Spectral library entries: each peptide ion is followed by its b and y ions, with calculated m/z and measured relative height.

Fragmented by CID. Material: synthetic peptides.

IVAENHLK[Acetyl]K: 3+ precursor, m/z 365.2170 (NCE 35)
ion at 213.16, 12 b2
ion at 341.21, 2 y5^2
ion at 405.73, 1 y6^2
ion at 441.25, 100 y7^2
ion at 490.78, 20 y8^2

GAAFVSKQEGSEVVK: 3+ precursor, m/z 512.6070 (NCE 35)
ion at 200.10, 14 b3
ion at 246.18, 1 y2
ion at 331.19, 5 b7^2
ion at 345.25, 2 y3
ion at 347.17, 23 b4
ion at 374.20, 2 y7^2
ion at 395.22, 10 b8^2
ion at 438.23, 13 y8^2
ion at 446.24, 40 b5
ion at 459.74, 33 b9^2
ion at 474.29, 11 y4
ion at 488.25, 9 b10^2
ion at 502.27, 17 y9^2
ion at 531.76, 2 b11^2
ion at 533.27, 7 b6
ion at 545.79, 73 y10^2
ion at 561.32, 8 y5
ion at 595.32, 74 y11^2
ion at 596.29, 63 b12^2
ion at 618.35, 35 y6
ion at 645.82, 4 b13^2
ion at 661.37, 13 b7
ion at 668.86, 100 y12^2
ion at 695.35, 18 b14^2
ion at 704.38, 71 y13^2
ion at 747.39, 13 y7
ion at 789.43, 4 b8
ion at 875.45, 3 y8

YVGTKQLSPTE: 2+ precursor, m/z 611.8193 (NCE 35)
ion at 249.11, 7 y2
ion at 263.14, 15 b2
ion at 320.16, 1 b3
ion at 346.16, 58 y3
ion at 421.21, 4 b4
ion at 433.19, 47 y4
ion at 480.75, 4 y9^2
ion at 487.77, 3 b9^2
ion at 530.29, 5 y10^2
ion at 538.29, 15 b10^2
ion at 546.28, 4 y5
ion at 549.30, 4 b5
ion at 674.34, 3 y6
ion at 677.36, 4 b6
ion at 790.45, 62 b7
ion at 802.43, 8 y7
ion at 877.48, 100 b8
ion at 903.48, 3 y8
ion at 960.50, 78 y9
ion at 1075.58, 6 b10

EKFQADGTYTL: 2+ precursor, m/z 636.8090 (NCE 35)
ion at 233.15, 23 y2
ion at 258.14, 4 b2
ion at 396.21, 14 y3
ion at 405.21, 5 b3
ion at 497.26, 7 y4
ion at 520.74, 12 b9^2
ion at 533.27, 18 b4
ion at 554.28, 19 y5
ion at 571.26, 100 b10^2
ion at 572.29, 33 y10^2
ion at 604.31, 19 b5
ion at 669.31, 18 y6
ion at 719.34, 18 b6
ion at 740.35, 32 y7
ion at 776.36, 4 b7
ion at 868.40, 5 y8
ion at 877.41, 11 b8
ion at 1015.47, 21 y9
ion at 1040.47, 25 b9
ion at 1141.52, 5 b10

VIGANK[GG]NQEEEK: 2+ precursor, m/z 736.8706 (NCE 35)
ion at 270.18, 3 b3
ion at 276.16, 3 y2
ion at 341.22, 3 b4
ion at 405.20, 6 y3
ion at 455.26, 2 b5
ion at 509.74, 3 y7^2
ion at 534.24, 10 y4
ion at 534.78, 3 b9^2
ion at 566.77, 14 y8^2
ion at 599.30, 2 b10^2
ion at 602.28, 12 y9^2
ion at 630.79, 100 y10^2
ion at 662.30, 7 y5
ion at 663.82, 2 b11^2
ion at 687.34, 18 y11^2
ion at 697.40, 10 b6
ion at 776.34, 25 y6
ion at 811.44, 3 b7
ion at 939.50, 4 b8
ion at 1018.48, 8 y7
ion at 1068.54, 5 b9
ion at 1132.52, 13 y8
ion at 1197.59, 8 b10
ion at 1203.56, 3 y9
ion at 1260.58, 16 y10
ion at 1326.63, 4 b11

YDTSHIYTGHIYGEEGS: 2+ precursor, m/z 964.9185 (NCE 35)
ion at 292.11, 1 y3
ion at 478.18, 5 y5
ion at 588.26, 10 b10^2
ion at 604.24, 12 b5
ion at 641.24, 25 y6
ion at 644.80, 7 b11^2
ion at 717.32, 43 b6
ion at 726.33, 22 b12^2
ion at 731.83, 4 y13^2
ion at 754.33, 15 y7
ion at 775.35, 4 y14^2
ion at 819.37, 31 b14^2
ion at 825.87, 33 y15^2
ion at 880.38, 22 b7
ion at 883.89, 100 b15^2
ion at 891.38, 8 y8
ion at 912.40, 47 b16^2
ion at 948.41, 9 y9
ion at 981.43, 11 b8
ion at 1038.45, 9 b9
ion at 1049.45, 25 y10
ion at 1175.51, 30 b10
ion at 1212.52, 48 y11
ion at 1288.60, 58 b11
ion at 1325.60, 15 y12
ion at 1451.66, 31 b12
ion at 1462.66, 4 y13
ion at 1508.68, 4 b13
ion at 1637.72, 4 b14

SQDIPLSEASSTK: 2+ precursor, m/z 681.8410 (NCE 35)
ion at 216.10, 4 b2
ion at 331.12, 21 b3
ion at 422.22, 1 y4
ion at 444.21, 23 b4
ion at 493.26, 1 y5
ion at 622.30, 1 y6
ion at 654.35, 2 b6
ion at 709.34, 3 y7
ion at 919.47, 100 y9
ion at 1032.56, 5 y10
ion at 1147.58, 13 y11

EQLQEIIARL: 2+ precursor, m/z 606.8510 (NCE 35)
ion at 258.11, 13 b2
ion at 288.20, 30 y2
ion at 359.24, 66 y3
ion at 371.19, 12 b3
ion at 421.76, 4 y7^2
ion at 472.32, 81 y4
ion at 478.30, 11 y8^2
ion at 499.25, 5 b4
ion at 541.30, 100 b9^2
ion at 542.33, 6 y9^2
ion at 585.41, 45 y5
ion at 628.29, 8 b5
ion at 714.45, 37 y6
ion at 741.38, 9 b6
ion at 842.51, 14 y7
ion at 854.46, 10 b7
ion at 925.50, 5 b8
ion at 955.59, 15 y8
ion at 1081.60, 2 b9

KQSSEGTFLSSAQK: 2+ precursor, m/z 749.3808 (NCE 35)
ion at 257.16, 2 b2
ion at 275.17, 5 y2
ion at 344.19, 5 b3
ion at 346.21, 7 y3
ion at 359.67, 5 b7^2
ion at 390.72, 5 y7^2
ion at 431.22, 2 b4
ion at 433.24, 14 y4
ion at 469.75, 5 y9^2
ion at 489.75, 10 b9^2
ion at 520.27, 26 y5
ion at 533.26, 5 b10^2
ion at 534.27, 2 y10^2
ion at 560.27, 17 b5
ion at 576.78, 2 b11^2
ion at 577.79, 12 y11^2
ion at 612.30, 17 b12^2
ion at 617.29, 7 b6
ion at 621.30, 12 y12^2
ion at 633.36, 24 y6
ion at 676.33, 43 b13^2
ion at 685.33, 69 y13^2
ion at 718.34, 100 b7
ion at 780.43, 14 y7
ion at 865.41, 12 b8
ion at 881.47, 7 y8
ion at 938.49, 31 y9
ion at 978.49, 19 b9
ion at 1065.52, 10 b10
ion at 1067.54, 12 y10
ion at 1152.55, 10 b11
ion at 1154.57, 12 y11
ion at 1223.59, 21 b12
ion at 1241.60, 45 y12
ion at 1351.65, 19 b13
ion at 1369.66, 17 y13

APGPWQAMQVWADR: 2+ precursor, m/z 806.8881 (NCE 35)
ion at 290.15, 4 y2
ion at 323.17, 2 b4
ion at 361.18, 13 y3
ion at 509.25, 6 b5
ion at 547.26, 46 y4
ion at 637.31, 12 b6
ion at 646.33, 28 y5
ion at 694.33, 33 y11^2
ion at 708.35, 8 b7
ion at 722.84, 42 y12^2
ion at 771.37, 100 y13^2
ion at 774.39, 29 y6
ion at 839.39, 5 b8
ion at 905.43, 51 y7
ion at 967.45, 6 b9
ion at 976.47, 82 y8
ion at 1066.51, 18 b10
ion at 1104.53, 39 y9
ion at 1252.59, 7 b11
ion at 1290.60, 8 y10
ion at 1323.63, 3 b12
ion at 1387.66, 9 y11
ion at 1438.66, 12 b13
ion at 1444.68, 25 y12